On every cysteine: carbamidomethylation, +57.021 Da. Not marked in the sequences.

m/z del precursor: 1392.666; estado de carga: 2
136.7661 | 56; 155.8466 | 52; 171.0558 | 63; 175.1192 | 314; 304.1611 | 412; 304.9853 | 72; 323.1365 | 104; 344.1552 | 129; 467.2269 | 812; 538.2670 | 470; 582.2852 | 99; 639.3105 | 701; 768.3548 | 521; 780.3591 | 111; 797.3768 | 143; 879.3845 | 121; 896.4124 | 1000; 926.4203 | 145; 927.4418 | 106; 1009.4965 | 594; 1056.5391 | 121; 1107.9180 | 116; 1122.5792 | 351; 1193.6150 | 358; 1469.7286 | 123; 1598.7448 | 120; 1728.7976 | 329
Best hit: TNQQTAGLEIM(ox)EQMALLQETAYER
Confidence in the match: tentative, 55%
Other possibilities: TNQQTAGLEIMEQM(ox)ALLQETAYER - tentative, 45%
Too few site-determining ions to place the modification firmly.
Species: Homo sapiens
Precursor neutral mass: 2783.317 Da
Labelled peaks (best match): 175.1192 -> y1, 304.1611 -> y2, 344.1552 -> b3, 467.2269 -> y3, 538.2670 -> y4, 639.3105 -> y5, 768.3548 -> y6, 797.3768 -> b8-NH3, 879.3845 -> y7-NH3, 896.4124 -> y7, 926.4203 -> b9-NH3, 1009.4965 -> y8, 1056.5391 -> b10, 1122.5792 -> y9, 1193.6150 -> y10, 1598.7448 -> b15-CH4SO, 1728.7976 -> y14

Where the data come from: Sample: Homo sapiens. The proteins were cleaved with trypsin. The experiment used HCD for fragmentation.